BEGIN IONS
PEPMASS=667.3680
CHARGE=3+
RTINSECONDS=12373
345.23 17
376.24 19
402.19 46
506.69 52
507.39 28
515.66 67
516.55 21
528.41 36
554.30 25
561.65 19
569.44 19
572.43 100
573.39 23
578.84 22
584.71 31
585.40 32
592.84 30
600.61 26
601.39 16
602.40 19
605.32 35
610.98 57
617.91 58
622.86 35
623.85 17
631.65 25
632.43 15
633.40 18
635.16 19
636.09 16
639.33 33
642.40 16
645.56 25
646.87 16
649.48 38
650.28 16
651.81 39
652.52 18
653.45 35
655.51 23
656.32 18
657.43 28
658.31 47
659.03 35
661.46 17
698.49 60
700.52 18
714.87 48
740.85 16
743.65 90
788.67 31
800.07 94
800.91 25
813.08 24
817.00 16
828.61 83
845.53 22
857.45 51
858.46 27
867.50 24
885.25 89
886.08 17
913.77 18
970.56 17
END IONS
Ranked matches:
* [TMT6plex]-ANGQSETILGDLGLGLGR (prob. 0.99)
Formula: C82[13C]4H147N24[15N]O29; Theoretical neutral mass: 1999.0901 Da; Precursor error: -4.0 ppm; Explained intensity: 41%; Neutral mass: 1999.082 Da; Peptide ends: one end was not made by the enzyme; Order taken from the database: A1-S5, T7-I8, G10-D11
Annotated peaks:
345.23	y3
402.19	y4
554.30	y6-H2O
572.43	y6 or b9++
592.84	y12++
649.48	b11-H2O++
657.43	y13++
658.31	b11++
661.46	prec-H2O+++
714.87	b12++
743.65	b13++
800.07	b14++
828.61	b15++
857.45	y9
858.46	y9 isotope
885.25	b16++
913.77	b17++
970.56	y10

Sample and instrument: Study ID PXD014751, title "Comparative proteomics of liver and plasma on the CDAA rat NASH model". Taxonomy: Rattus norvegicus. Sample details: strain: Han Wistar (RjHan:WI); time: 12 weeks on diet; diet: CDAA and CSAA animals mixed in one TMT plex. Proteins were proteolysed with trypsin. Data were collected with CID fragmentation on Orbitrap Fusion Lumos. Fragment tolerance: 0.5 m/z.